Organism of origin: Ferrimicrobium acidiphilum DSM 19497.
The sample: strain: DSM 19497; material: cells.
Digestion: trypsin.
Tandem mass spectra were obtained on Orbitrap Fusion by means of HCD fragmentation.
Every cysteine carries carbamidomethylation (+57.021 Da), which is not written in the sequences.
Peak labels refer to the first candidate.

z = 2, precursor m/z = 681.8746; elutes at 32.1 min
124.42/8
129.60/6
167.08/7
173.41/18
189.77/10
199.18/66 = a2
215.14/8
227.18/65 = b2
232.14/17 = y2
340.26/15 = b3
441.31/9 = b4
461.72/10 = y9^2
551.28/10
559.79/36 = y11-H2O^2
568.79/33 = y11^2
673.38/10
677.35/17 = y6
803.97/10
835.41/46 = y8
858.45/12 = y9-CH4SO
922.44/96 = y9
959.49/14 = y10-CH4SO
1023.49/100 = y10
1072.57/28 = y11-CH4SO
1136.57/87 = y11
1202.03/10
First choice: LILTSGTM[Oxidation]NAIGR (very strong)
Modified residues: oxidation on M8; Monoisotopic mass: 1361.7337 Da; Precursor error: +0.7 ppm; Matched intensity: 87%; Measured neutral mass: 1361.735 Da; Stretches of unproven order: G6-T7, M8-I11, G12-R13